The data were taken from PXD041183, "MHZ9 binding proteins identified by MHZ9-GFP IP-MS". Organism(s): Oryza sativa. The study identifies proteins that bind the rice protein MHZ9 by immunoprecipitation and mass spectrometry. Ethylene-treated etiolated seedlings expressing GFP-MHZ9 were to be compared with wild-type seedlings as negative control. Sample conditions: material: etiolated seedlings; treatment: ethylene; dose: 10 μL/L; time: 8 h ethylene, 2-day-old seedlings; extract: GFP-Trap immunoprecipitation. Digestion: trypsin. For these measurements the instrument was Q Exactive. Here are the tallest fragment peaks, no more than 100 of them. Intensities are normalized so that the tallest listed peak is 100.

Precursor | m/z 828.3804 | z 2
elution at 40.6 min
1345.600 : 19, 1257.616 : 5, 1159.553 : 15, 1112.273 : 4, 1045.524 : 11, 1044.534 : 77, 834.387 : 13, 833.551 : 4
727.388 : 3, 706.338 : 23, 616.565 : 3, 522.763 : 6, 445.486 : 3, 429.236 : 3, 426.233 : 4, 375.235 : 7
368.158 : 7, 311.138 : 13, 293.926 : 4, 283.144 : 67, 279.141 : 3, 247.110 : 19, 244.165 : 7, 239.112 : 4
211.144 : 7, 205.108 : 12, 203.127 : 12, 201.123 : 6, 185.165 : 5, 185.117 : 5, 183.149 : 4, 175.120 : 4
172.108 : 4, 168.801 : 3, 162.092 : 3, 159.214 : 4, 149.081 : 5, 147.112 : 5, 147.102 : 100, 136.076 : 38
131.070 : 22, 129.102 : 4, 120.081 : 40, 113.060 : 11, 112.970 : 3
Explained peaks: 175.120: y1; 375.235: y3; 706.338: y6; 834.387: y7; 1044.534: y9; 522.763: y9²⁺; 1159.553: y10; 1345.600: y12; 311.138: b2; 368.158: b3; 283.144: a2; 183.149: int(PL-CO); 201.123: int(LS); 211.144: int(PL); 426.233: int(PLQS); 120.081: imm(F); 136.076: imm(Y)
Peptide matches:
- FYGEDPLQSEDLSR: 0.99
Calculated mass: 1654.7475 Da; Cleavages seen: 8 of 13; Neutral mass: 1654.746 Da; Stretches of unproven order: F1-Y2, P6-L7, S9-D11, L12-S13